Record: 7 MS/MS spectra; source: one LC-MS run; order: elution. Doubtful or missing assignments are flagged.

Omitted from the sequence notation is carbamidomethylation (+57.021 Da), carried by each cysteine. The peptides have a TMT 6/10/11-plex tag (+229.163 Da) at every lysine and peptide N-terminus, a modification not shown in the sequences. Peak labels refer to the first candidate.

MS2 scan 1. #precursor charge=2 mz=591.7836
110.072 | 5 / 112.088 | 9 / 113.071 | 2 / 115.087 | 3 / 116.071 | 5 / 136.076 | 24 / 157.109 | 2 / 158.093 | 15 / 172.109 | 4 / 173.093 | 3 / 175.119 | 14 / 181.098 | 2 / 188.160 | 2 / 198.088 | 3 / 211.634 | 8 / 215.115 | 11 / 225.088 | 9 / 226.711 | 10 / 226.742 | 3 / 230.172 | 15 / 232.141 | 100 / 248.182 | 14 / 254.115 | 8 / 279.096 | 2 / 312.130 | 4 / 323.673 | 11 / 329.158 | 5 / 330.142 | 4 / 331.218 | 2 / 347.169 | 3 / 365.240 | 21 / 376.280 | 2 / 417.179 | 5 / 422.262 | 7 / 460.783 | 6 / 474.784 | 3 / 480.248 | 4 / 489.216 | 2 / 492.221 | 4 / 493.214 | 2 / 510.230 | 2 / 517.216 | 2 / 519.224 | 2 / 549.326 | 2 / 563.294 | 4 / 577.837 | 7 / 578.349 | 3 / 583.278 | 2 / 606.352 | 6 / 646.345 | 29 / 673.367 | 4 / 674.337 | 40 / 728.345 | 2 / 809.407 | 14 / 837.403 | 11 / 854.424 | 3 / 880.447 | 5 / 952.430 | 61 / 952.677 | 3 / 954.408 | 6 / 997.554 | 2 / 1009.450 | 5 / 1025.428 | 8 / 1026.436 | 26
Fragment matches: none
Peptide: not identified

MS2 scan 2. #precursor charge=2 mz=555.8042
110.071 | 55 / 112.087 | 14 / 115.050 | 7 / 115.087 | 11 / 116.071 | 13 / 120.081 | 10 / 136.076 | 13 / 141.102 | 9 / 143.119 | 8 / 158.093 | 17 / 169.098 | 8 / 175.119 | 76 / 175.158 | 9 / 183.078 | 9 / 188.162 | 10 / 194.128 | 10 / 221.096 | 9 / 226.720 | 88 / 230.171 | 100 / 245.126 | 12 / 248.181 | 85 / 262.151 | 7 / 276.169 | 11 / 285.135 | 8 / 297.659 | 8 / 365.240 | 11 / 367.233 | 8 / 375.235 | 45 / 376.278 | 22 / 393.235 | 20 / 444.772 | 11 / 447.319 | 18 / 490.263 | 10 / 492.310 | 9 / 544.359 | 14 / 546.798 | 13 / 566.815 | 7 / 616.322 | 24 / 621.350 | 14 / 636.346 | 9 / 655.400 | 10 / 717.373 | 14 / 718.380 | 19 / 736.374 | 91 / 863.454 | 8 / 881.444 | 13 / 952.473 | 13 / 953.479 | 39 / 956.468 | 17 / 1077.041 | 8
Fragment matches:
230.17 tag ion
736.37 b4
175.12 y1
375.24 y3
393.24 b1
718.38 y6
158.09 y1-NH3
112.09 imm. R-NH3
621.35 b3
546.80 precursor-H2O^2+
136.08 imm. Y
245.13 y2-NH3
365.24 a1
490.26 y4
492.31 b2
262.15 y2
Peptide: YVEDISR
Probability: 90%

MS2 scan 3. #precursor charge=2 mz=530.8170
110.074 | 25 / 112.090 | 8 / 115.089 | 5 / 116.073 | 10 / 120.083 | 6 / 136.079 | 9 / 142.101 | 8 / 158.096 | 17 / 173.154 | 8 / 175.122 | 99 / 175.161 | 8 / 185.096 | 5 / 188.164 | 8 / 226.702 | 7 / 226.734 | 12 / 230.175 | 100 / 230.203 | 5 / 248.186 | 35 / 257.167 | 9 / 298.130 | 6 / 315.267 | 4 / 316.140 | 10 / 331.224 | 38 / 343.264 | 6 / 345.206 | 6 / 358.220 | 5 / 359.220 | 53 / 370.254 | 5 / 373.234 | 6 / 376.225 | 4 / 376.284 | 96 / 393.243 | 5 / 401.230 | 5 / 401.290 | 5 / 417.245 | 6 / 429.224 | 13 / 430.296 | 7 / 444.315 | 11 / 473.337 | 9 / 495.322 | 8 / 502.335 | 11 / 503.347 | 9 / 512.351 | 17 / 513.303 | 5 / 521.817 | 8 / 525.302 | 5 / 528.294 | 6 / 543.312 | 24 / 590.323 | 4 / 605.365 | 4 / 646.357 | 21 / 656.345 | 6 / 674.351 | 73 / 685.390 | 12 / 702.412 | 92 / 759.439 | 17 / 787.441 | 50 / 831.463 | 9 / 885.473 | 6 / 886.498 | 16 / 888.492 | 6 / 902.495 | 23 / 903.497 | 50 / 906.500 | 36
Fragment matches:
230.18 tag ion
175.12 y1
702.41 y6
674.35 b4
359.22 b1
787.44 b5
331.22 a1
543.31 b3
646.36 a4
158.10 y1-NH3
759.44 a5
886.50 b6
429.22 internal PSML
685.39 y6-NH3
316.14 internal PSM
257.17 y2-NH3
521.82 precursor-H2O^2+
112.09 imm. R-NH3
298.13 internal PSM-H2O
656.35 b4-H2O
528.29 internal PSMLV
185.10 internal PS
525.30 b3-H2O
370.25 y3-NH3
605.37 y5
Peptide: EPSMLVR
Probability: 95%

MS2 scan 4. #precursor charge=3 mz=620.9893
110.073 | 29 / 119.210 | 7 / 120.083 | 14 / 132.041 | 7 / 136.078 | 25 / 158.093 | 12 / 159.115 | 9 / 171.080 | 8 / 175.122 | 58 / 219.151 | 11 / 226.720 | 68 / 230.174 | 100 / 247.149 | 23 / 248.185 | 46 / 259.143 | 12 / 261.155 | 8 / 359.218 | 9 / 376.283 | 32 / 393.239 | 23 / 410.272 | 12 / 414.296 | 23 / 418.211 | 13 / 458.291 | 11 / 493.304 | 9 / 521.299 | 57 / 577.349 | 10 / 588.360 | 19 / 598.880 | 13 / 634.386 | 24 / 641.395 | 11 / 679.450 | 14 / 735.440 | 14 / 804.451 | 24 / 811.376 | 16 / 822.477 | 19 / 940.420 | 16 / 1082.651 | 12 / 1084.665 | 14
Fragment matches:
230.17 tag ion
175.12 y1
521.30 b2
136.08 imm. Y
634.39 b3
804.45 b5-H2O
393.24 b1
822.48 b5
811.38 y6
940.42 y7
735.44 b4
418.21 y3
158.09 y1-NH3
493.30 a2
Peptide: YQITSVETYEQDR
Probability: 99%

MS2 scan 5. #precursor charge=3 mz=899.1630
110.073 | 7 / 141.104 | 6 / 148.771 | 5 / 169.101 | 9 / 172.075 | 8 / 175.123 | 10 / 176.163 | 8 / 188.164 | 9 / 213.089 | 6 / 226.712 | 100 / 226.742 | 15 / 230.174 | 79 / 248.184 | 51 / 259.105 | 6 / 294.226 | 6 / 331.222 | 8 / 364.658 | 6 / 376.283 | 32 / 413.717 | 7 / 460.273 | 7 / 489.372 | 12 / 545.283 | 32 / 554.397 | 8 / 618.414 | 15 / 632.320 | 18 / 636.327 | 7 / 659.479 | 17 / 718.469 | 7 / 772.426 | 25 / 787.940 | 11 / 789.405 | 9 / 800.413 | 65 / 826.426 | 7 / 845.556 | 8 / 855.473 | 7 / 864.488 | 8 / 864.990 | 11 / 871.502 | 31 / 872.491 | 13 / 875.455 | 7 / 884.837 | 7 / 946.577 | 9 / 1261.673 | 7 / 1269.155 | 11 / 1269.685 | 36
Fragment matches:
230.17 tag ion
376.28 y1
659.48 y4
489.37 y2
946.58 y6
789.41 b5
845.56 y5
331.22 b1
460.27 b2
875.46 b11^2+
Peptide: TEEAESEEEKETWGLLK
Probability: 90%

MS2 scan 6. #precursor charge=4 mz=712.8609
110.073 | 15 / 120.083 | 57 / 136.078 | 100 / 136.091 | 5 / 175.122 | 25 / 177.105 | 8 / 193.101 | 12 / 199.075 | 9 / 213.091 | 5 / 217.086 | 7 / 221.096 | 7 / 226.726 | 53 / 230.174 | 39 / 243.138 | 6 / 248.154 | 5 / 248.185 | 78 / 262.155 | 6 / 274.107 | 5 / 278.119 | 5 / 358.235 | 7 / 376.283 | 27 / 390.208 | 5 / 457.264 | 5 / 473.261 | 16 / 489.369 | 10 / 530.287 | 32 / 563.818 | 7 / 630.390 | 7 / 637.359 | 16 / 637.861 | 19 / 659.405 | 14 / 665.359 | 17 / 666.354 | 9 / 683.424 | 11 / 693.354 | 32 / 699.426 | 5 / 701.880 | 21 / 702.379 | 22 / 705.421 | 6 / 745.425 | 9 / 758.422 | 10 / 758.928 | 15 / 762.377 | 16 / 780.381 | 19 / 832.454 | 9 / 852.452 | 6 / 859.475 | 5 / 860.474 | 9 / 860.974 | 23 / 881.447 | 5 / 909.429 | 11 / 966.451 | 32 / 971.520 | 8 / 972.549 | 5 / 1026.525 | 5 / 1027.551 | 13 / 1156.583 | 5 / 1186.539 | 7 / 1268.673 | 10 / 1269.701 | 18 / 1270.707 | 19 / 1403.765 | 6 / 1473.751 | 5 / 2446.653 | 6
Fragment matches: none
Peptide: none found

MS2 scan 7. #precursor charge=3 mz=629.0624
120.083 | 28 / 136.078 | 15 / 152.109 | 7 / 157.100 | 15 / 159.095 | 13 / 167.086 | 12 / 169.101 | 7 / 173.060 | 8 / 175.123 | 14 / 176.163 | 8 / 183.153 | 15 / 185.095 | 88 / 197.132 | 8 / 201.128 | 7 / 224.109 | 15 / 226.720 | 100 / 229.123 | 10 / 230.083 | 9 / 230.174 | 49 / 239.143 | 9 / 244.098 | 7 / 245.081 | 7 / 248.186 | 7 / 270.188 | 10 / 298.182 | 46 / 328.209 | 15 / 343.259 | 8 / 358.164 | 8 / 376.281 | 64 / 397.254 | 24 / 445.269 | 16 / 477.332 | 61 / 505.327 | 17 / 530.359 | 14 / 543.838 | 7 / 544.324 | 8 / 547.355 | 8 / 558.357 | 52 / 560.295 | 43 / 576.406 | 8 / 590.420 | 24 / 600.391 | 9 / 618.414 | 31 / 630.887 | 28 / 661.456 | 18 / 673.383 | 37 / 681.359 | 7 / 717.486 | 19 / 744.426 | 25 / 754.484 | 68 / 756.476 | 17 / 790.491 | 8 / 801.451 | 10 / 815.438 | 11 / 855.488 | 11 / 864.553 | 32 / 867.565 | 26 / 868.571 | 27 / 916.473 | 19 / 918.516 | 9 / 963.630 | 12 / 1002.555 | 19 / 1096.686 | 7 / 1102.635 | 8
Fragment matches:
754.48 b5
376.28 y1
477.33 y2
558.36 b3
230.17 tag ion
868.57 b6 13C
867.57 b6
590.42 y3
661.46 y4
445.27 b2
530.36 a3
963.63 b7-NH3
358.16 internal LDE
790.49 y5
Peptide: TNIPVILDEAITK
Probability: 99%

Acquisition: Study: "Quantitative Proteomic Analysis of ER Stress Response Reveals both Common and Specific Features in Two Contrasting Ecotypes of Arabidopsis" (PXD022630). Species: Arabidopsis thaliana. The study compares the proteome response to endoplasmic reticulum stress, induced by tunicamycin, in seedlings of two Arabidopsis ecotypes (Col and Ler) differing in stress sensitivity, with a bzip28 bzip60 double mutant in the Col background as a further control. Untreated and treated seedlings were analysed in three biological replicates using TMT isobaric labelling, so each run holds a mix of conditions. Experimental condition: material: whole seedlings. Enzymatic digestion was performed using trypsin. Mass spectrometer Q Exactive, fragmentation HCD.